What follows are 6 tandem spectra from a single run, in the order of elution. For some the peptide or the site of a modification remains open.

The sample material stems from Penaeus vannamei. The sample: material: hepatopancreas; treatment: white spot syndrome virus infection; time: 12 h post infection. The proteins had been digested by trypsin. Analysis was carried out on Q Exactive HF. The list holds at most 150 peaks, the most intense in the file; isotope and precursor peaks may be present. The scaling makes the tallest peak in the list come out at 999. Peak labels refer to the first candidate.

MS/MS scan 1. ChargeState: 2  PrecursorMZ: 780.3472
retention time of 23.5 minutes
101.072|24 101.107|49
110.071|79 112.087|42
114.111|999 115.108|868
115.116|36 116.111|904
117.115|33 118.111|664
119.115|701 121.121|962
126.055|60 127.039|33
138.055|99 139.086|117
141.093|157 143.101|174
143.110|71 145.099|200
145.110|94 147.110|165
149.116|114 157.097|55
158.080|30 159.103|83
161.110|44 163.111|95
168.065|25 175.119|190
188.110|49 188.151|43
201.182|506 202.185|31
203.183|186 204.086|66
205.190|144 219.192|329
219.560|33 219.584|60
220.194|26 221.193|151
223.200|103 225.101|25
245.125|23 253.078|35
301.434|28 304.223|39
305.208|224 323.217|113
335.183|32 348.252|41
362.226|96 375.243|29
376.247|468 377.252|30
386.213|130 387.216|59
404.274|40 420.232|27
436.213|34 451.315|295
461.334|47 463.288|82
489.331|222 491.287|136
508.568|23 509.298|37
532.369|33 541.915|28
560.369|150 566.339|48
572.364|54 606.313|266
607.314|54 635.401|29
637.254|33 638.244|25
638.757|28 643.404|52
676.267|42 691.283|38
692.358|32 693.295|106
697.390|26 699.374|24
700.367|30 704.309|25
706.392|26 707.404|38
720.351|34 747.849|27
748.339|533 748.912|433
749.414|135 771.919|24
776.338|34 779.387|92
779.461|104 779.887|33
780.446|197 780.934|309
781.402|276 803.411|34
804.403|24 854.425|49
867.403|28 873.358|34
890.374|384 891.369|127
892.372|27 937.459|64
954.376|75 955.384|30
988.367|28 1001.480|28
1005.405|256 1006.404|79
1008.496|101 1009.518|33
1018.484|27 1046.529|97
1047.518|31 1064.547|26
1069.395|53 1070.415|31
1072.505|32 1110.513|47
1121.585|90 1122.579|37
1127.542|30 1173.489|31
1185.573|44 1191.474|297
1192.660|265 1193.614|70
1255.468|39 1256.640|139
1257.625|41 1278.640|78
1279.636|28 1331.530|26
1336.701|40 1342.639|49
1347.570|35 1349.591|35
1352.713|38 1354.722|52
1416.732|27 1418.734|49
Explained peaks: y1+ 175.12 | y4+ 436.21 | y6+ 693.30 | y8+ 954.38 | y9+ 1069.40 | b1+ 491.29 | b2+ 606.31 | b3+ 720.35 | b4+ 867.40 | y2-NH3+ 245.13 | y6-NH3+ 676.27 | y8-CH4SO+ 890.37 | y9-CH4SO+ 1005.41 | a1+ 463.29 | a3+ 692.36 | prec-CH4SO++ 748.34 | Imm-R-NH3 112.09 | cleaved tag 305.21 | reporter 114.11 | reporter 115.11 | reporter 115.12 | reporter 116.11 | reporter 117.12 | reporter 118.11 | reporter 119.12 | reporter 121.12 | b2+ isotope 607.31 | y8+ isotope 955.38 | y9-CH4SO+ isotope 1006.40
Ranking:
1) (+304.21)-WN(+0.98)NM(+15.99)PC(+57.02)SSSR - likely, 70%
Neutral mass: 1558.680 Da

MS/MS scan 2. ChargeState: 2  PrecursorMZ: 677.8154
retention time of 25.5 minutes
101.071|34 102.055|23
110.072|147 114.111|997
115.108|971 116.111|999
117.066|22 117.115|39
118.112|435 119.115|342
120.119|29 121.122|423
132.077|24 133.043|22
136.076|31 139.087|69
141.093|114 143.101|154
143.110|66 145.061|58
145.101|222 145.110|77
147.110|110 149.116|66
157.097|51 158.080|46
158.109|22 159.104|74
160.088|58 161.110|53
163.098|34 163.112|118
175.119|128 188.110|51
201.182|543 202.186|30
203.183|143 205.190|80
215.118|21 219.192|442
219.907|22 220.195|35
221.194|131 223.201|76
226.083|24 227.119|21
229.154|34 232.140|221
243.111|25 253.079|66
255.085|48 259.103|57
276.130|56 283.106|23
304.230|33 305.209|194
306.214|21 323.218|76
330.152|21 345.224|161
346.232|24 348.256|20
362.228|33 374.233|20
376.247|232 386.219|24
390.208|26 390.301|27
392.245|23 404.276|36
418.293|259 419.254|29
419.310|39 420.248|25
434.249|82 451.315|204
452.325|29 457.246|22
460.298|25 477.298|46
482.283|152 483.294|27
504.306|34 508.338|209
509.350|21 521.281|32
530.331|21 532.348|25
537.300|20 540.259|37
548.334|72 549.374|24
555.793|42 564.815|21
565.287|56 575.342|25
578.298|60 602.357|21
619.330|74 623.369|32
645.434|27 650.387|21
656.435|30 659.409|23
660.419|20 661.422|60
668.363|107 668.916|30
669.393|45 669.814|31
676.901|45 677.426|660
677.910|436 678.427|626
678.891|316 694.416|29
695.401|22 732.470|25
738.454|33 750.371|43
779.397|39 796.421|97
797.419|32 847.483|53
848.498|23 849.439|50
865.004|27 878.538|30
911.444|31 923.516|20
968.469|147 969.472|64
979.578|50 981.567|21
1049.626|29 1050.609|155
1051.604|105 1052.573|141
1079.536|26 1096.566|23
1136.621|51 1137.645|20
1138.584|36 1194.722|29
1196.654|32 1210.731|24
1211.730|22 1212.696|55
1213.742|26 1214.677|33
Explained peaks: y1+ 175.12 | y2+ 232.14 | y3+ 345.22 | y4+ 482.28 | y5+ 668.36 | y6+ 796.42 | y7+ 911.44 | y8+ 968.47 | b2+ 145.06 | b3+ 259.10 | y6-NH3+ 779.40 | y9-NH3++ 540.26 | Imm-Q 101.07 | Imm-H 110.07 | reporter 114.11 | reporter 115.11 | reporter 116.11 | reporter 117.12 | reporter 118.11 | reporter 119.12 | reporter 120.12 | reporter 121.12 | y6+ isotope 797.42 | y8+ isotope 969.47
Ranking:
1) SGNQGDQWHLGR - confident, 99%
Error: -0.9 ppm | Protein: MAM domain-containing protein (C7M84_015675, A0A423SPZ7) | Neutral mass: 1353.616 Da | Order not fixed by the main ion series: S1-G2

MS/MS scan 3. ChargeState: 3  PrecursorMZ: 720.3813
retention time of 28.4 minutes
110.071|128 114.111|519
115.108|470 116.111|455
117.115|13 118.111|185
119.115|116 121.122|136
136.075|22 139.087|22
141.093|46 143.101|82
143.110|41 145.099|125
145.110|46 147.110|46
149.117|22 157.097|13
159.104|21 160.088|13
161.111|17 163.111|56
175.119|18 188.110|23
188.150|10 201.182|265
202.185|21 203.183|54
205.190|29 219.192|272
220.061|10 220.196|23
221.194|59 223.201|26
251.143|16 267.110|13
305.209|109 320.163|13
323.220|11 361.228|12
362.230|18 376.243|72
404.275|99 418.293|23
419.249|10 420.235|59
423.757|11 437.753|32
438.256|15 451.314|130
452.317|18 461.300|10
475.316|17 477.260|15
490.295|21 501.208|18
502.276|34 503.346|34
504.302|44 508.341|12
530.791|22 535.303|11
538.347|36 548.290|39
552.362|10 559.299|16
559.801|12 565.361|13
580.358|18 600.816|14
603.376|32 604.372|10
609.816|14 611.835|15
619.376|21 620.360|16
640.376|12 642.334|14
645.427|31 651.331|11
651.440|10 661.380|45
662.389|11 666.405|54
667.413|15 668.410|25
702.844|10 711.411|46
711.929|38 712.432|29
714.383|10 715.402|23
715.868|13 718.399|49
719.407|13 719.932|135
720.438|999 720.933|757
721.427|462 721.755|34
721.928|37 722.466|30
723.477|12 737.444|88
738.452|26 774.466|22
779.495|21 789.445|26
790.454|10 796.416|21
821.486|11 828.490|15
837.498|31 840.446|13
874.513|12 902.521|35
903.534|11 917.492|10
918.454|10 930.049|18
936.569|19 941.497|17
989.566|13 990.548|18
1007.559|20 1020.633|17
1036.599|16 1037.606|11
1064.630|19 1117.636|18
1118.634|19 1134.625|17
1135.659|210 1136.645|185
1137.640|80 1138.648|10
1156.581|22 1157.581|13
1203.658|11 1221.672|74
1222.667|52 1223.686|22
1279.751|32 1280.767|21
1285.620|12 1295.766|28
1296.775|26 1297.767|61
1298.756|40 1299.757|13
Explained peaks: y1+ 451.31 | y2+ 580.36 | y3+ 711.41 | y4+ 840.45 | y5+ 941.50 | y8+ 1156.58 | y9+ 1285.62 | b1+ 404.28 | b2+ 503.35 | b3+ 666.41 | b4+ 737.44 | b5+ 874.51 | b5++ 437.75 | b6++ 502.28 | b7++ 530.79 | b8++ 559.30 | b9++ 609.82 | y10-H2O++ 702.84 | b9-H2O++ 600.82 | b10-H2O++ 651.33 | b11-H2O++ 715.87 | prec-H2O+++ 714.38 | internal YAHE 501.21 | Imm-H 110.07 | Imm-Y 136.08 | cleaved tag 305.21 | reporter 114.11 | reporter 115.11 | reporter 116.11 | reporter 117.12 | reporter 118.11 | reporter 119.12 | reporter 121.12 | b5++ isotope 438.26 | y1+ isotope 452.32 | b8++ isotope 559.80 | b3+ isotope 667.41 | b4+ isotope 738.45 | y8+ isotope 1157.58
Ranking:
1) (+304.21)-VVYAHEGGTTEMEK(+304.21) - confident, 99%
Error: +1.4 ppm | Protein: Uncharacterized protein (C7M84_022289, A0A3R7MS62) | Neutral mass: 2158.122 Da | Cleavage: one end was not made by the enzyme | Order not fixed by the main ion series: none

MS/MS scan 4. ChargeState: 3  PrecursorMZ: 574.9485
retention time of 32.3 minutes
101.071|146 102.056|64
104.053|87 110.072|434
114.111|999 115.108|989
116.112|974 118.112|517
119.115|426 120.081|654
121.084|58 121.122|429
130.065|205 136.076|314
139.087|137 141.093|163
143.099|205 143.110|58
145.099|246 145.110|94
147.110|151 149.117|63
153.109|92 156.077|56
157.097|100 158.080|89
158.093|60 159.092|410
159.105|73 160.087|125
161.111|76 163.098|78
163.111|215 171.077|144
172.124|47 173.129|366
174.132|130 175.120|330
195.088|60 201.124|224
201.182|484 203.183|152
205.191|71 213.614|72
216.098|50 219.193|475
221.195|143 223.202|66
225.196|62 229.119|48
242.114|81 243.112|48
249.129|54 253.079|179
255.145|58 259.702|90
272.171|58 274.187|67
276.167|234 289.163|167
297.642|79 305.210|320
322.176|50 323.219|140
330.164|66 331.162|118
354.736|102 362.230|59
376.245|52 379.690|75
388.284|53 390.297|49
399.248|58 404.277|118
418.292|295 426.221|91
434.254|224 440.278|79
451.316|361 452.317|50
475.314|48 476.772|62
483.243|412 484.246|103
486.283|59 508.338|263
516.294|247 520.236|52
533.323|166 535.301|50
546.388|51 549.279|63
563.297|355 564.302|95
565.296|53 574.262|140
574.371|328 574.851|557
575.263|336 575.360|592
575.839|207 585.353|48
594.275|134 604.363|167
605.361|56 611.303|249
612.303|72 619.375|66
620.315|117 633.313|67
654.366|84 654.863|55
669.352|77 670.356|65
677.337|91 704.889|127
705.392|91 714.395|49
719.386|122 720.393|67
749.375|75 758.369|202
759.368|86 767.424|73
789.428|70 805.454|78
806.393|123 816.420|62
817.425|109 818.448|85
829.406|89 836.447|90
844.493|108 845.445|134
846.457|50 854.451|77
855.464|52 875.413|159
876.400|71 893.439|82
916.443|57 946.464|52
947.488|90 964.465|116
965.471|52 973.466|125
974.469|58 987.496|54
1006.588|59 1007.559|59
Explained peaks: y1+ 175.12 | y3+ 289.16 | y4+ 426.22 | y4++ 213.61 | y5+ 483.24 | y6+ 611.30 | y7+ 758.37 | y7++ 379.69 | y8+ 829.41 | y9+ 916.44 | y10+ 973.47 | b1+ 434.25 | b2+ 563.30 | b3+ 749.38 | b4+ 806.39 | b5+ 893.44 | b6+ 964.47 | y1-NH3+ 158.09 | y6-NH3+ 594.28 | y6-NH3++ 297.64 | b5-H2O+ 875.41 | b6-H2O+ 946.46 | a2+ 535.30 | internal GSA 216.10 | Imm-Q 101.07 | Imm-E 102.06 | Imm-H 110.07 | Imm-W 159.09 | reporter 114.11 | reporter 115.11 | reporter 116.11 | reporter 118.11 | reporter 119.12 | reporter 121.12 | y5+ isotope 484.25 | b2+ isotope 564.30 | y6+ isotope 612.30 | y7+ isotope 759.37 | b6+ isotope 965.47 | y10+ isotope 974.47
Ranking:
1) (+304.21)-EEWGSAFQGHGGR at M+1 - confident, 99%
Protein: Transmembrane 9 superfamily member (C7M84_013573, A0A423SVY9) | Neutral mass: 1721.824 Da (M+1 peak) | Order not fixed by the main ion series: none

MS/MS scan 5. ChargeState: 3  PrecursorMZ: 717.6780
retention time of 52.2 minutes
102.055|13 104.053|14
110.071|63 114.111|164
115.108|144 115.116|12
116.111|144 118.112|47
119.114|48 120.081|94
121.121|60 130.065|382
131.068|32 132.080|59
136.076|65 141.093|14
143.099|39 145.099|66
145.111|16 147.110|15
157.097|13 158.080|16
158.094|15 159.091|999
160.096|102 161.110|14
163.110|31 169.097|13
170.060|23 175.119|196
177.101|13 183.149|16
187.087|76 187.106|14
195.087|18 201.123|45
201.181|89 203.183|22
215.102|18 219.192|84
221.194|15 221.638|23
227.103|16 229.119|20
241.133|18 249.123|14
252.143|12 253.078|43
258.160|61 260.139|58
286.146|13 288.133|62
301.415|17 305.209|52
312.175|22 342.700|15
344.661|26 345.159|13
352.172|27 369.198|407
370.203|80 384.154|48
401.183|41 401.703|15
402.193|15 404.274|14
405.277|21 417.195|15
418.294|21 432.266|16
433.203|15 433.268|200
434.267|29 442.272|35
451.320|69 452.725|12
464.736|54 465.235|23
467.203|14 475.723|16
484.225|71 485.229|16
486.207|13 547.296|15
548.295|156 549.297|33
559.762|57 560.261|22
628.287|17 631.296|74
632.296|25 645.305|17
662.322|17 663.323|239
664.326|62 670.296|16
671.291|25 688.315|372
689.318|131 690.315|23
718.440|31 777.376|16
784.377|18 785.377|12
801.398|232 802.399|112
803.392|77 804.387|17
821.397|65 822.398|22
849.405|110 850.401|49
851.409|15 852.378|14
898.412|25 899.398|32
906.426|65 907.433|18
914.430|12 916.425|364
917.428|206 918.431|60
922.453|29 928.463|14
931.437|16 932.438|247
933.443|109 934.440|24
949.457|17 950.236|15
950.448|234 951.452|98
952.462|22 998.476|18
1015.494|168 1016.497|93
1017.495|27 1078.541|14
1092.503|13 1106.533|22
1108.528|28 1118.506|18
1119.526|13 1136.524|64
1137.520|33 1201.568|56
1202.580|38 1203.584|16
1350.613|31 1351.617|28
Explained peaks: y1+ 175.12 | y2+ 312.18 | y3+ 369.20 | y4+ 484.23 | y5+ 631.30 | y6+ 688.32 | y6++ 344.66 | y7+ 801.40 | y8+ 916.43 | y9+ 1015.49 | y10+ 1201.57 | b1+ 433.27 | b2+ 548.30 | b3+ 663.32 | b4+ 849.41 | b5+ 950.45 | b6+ 1136.52 | b8+ 1350.61 | y1-NH3+ 158.09 | y3-NH3+ 352.17 | y4-NH3+ 467.20 | y6-NH3+ 671.29 | y7-NH3+ 784.38 | y8-H2O+ 898.41 | y8-NH3+ 899.40 | y9-NH3+ 998.48 | b5-H2O+ 932.44 | a1+ 405.28 | a5+ 922.45 | a6+ 1108.53 | internal VD-CO 187.11 | internal GH 195.09 | internal DL-CO 201.12 | internal VD 215.10 | internal DL 229.12 | internal WT-CO 260.14 | internal WT 288.13 | internal WVD 401.18 | Imm-H 110.07 | Imm-W 159.09 | reporter 114.11 | reporter 115.11 | reporter 115.12 | reporter 116.11 | reporter 118.11 | reporter 119.11 | reporter 121.12 | Imm-W isotope 160.10 | y6++ isotope 345.16 | y3+ isotope 370.20 | b1+ isotope 434.27 | y4+ isotope 485.23 | b2+ isotope 549.30 | y5+ isotope 632.30 | b3+ isotope 664.33 | y6+ isotope 689.32 | y6+ 2nd isotope 690.32 | y7-NH3+ isotope 785.38 | y7+ isotope 802.40 | y8+ isotope 917.43 | y8+ 2nd isotope 918.43 | b5-H2O+ isotope 933.44 | b5-H2O+ 2nd isotope 934.44 | b5+ isotope 951.45 | b5+ 2nd isotope 952.46 | y9+ isotope 1016.50 | y9+ 2nd isotope 1017.50 | b6+ isotope 1137.52 | y10+ isotope 1202.58 | y10+ 2nd isotope 1203.58 | b8+ isotope 1351.62
Ranking:
1) (+304.21)-QN(+0.98)DWTWVDLGFDGHR - confident, 98%
Error: -0.1 ppm | Protein: Uncharacterized protein (C7M84_005871, A0A423TGH7) | Neutral mass: 2150.012 Da | Order not fixed by the main ion series: none

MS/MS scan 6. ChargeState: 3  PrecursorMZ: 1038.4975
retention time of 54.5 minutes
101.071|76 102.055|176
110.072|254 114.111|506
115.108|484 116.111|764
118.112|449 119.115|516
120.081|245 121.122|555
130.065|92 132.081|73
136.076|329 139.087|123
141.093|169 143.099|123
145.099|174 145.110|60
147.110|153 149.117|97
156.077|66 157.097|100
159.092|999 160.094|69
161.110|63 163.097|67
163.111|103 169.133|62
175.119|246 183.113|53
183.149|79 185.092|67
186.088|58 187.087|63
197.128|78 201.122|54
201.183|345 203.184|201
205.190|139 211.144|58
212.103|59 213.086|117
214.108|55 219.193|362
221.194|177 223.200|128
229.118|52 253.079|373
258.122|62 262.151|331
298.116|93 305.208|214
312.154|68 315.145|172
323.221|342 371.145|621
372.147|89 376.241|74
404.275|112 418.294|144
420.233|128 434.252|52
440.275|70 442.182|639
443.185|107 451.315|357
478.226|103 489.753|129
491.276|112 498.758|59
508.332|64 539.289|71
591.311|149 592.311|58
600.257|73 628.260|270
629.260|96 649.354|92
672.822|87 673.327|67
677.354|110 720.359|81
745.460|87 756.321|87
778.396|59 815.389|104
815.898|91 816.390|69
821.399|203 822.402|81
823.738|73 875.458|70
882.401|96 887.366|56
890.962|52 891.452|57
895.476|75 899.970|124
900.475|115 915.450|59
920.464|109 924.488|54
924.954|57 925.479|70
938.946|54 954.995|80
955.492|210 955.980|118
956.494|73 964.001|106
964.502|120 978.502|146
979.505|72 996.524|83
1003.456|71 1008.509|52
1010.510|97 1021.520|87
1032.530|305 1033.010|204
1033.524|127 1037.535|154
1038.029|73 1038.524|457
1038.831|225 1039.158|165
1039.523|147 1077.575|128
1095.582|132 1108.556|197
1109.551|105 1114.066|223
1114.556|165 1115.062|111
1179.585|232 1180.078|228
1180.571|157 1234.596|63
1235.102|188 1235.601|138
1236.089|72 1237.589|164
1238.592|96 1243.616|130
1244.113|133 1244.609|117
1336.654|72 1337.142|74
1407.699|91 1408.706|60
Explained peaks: y1+ 175.12 | y2+ 262.15 | y4+ 478.23 | y5+ 591.31 | y6+ 720.36 | y7+ 821.40 | y8+ 920.46 | y9+ 1021.52 | y10+ 1108.56 | y11+ 1237.59 | y13+ 1407.70 | b1+ 418.29 | b12++ 882.40 | b13++ 938.95 | b14++ 1003.46 | Imm-Q 101.07 | Imm-E 102.06 | Imm-H 110.07 | Imm-Y 136.08 | Imm-W 159.09 | reporter 114.11 | reporter 115.11 | reporter 116.11 | reporter 118.11 | reporter 119.12 | reporter 121.12 | Imm-W isotope 160.09 | y5+ isotope 592.31 | y7+ isotope 822.40 | y10+ isotope 1109.55 | y11+ isotope 1238.59 | y13+ isotope 1408.71
Ranking:
1) (+304.21)-LEEAWQM(+15.99)YHQ(-17.03)SGIESTVTELSESR - possible, 40%
2) (+304.21)-LEEAWQ(-17.03)M(+15.99)YHQSGIESTVTELSESR - unlikely, 20%
3) (+304.21)-LEEAW(+15.99)QMYHQ(-17.03)SGIESTVTELSESR - unlikely, 5%
The site of the modification is ambiguous.
Neutral mass: 3112.471 Da